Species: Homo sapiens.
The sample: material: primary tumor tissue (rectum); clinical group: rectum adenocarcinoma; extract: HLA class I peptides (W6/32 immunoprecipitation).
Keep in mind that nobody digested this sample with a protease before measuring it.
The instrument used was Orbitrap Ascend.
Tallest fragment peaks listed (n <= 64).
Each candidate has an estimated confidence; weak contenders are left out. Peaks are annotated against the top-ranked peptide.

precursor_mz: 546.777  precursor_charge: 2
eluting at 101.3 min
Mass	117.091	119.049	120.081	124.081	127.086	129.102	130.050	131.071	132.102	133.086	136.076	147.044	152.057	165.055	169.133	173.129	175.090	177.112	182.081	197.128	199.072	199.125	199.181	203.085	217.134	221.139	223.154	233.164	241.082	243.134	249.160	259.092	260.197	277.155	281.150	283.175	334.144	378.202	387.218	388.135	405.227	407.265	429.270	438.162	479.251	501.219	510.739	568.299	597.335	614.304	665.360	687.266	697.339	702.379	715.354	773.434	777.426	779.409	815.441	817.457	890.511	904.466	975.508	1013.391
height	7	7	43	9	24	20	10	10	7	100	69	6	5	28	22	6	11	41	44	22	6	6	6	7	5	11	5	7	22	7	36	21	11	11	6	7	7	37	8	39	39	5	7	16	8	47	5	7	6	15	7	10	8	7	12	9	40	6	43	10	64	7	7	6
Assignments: 182.081 [y1 +Y], 281.150 [y2 +V], 378.202 [y3 +P], 479.251 [y4 +T], 130.050 [b1 +[+42.0106]-S], 259.092 [b2 +E], 388.135 [b3 +E], 501.219 [b4 +I], 614.304 [b5 +I], 715.354 [b6 +T], 241.082 [b2-18], 697.339 [b6-18], 136.076 [imm. Y]
Matches:
  [+42.0106]-SEEIITPVY - confident
Modified residues: acetylation on the N-terminus
Chemical formula: C50H77N9O18
Calculated monoisotopic mass: 1091.5387 Da
Share of listed intensity explained: 29%
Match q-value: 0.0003
Protein's organism: Homo sapiens
Stretches of unproven order: none